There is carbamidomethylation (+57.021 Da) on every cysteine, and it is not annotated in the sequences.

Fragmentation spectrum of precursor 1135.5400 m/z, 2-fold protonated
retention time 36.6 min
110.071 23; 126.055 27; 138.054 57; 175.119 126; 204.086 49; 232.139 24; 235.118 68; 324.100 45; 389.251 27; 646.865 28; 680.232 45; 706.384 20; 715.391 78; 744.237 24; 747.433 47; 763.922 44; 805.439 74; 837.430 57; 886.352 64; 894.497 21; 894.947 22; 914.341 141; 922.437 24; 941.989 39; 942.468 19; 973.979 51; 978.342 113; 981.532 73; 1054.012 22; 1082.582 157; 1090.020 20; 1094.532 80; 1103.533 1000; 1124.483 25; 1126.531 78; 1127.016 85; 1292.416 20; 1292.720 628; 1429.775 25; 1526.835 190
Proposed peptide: YCGTDM(ox)PHPITSFSSALTLR
How sure: fairly confident
Modifications: oxidation on M6
Formula: C98H152N26O32S2
Calculated mass: 2269.0507 Da
Precursor mass error: +6.5 ppm
Neutral mass: 2269.065 Da
Order not shown by the fragments: Y1-C2, G3-T4, P9-I10, S14-L17, T18-L19
Fragment matches:
imm(H)	110.071
y1	175.119
PH internal	235.118
b2	324.100
y3	389.251
y12++	646.865
b6-CH4SO	680.232
y13-H2O++	706.384
y13++	715.391
b6	744.237
y7	747.433
y14++	763.922
y15-CH4SO++	805.439
y15++	837.430
y8	894.497
y16++	894.947
b8-CH4SO	914.341
y18-CH4SO++	941.989
y18++	973.979
b8	978.342
y9	981.532
y10	1082.582
precursor-CH4SO++	1103.533
b10-CH4SO	1124.483
precursor-H2O++	1126.531
precursor-NH3++	1127.016
y12	1292.720
y13	1429.775
y14	1526.835

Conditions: organism=Homo sapiens. Fragmentation used: HCD.